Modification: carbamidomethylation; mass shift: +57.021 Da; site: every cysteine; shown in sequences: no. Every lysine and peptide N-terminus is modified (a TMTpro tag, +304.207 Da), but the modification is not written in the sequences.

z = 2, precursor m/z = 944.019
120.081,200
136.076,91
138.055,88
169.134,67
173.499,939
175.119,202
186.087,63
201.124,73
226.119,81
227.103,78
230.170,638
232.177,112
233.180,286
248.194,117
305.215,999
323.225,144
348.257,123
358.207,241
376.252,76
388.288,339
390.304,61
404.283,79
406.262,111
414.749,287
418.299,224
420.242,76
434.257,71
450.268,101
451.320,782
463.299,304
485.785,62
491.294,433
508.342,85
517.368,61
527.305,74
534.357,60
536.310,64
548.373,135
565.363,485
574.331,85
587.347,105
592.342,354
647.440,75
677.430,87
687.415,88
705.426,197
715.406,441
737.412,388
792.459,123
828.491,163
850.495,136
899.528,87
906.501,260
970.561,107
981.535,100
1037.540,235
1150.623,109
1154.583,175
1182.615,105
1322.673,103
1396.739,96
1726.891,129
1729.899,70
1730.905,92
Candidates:
1. WTLSNMLGDNK (0.99)
Mods: only the fixed ones; Theoretical neutral mass: 1886.0217 Da; Share of listed intensity explained: 44%; Bond coverage: 9 of 10; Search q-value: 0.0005; Order taken from the database: G8-D9
Peak assignments:
305.22: cleaved tag
451.32: y1
565.36: y2
491.29: b1
737.41: y4
592.34: b2
463.30: a1
906.50: b5
1037.54: b6
705.43: b3
850.50: y5
792.46: b4
1150.62: b7
1182.62: y8
1322.67: b9
981.54: y6
1396.74: y10
687.42: b3-H2O
677.43: a3
574.33: b2-H2O

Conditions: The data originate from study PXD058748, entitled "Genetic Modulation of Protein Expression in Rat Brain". The sample was obtained from Rattus norvegicus. Protein cleavage by trypsin. Note that the data were acquired on Orbitrap Fusion with HCD fragmentation.